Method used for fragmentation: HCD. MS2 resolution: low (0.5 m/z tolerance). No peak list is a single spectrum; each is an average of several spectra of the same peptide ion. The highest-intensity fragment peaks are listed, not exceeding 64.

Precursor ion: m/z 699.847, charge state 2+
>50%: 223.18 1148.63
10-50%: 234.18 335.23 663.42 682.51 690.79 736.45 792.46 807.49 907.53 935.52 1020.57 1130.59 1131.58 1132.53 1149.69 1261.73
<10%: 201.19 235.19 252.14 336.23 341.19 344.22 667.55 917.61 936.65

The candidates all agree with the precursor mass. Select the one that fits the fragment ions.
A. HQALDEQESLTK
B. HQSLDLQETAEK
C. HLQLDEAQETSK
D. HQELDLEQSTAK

Candidate C, HLQLDEAQETSK. In terms of matched b and y ions, the counts are 1 for A, 1 for B, 11 for C and 3 for D.

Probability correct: 0.99
Fragment annotation: {"a2": 223.18, "y10": 1148.63, "y10-NH3": 1131.58, "y9": 1020.57, "y2": 234.18, "y11": 1261.73, "y8": 907.53, "y3": 335.23, "y7": 792.46, "b6": 736.45, "b7": 807.49, "y10 isotope": 1149.69, "y10-H2O": 1130.59, "b8": 935.52, "y6": 663.42, "precursor-H2O++": 690.79, "y10-NH3 isotope": 1132.53, "b8 isotope": 936.65, "b8-H2O": 917.61}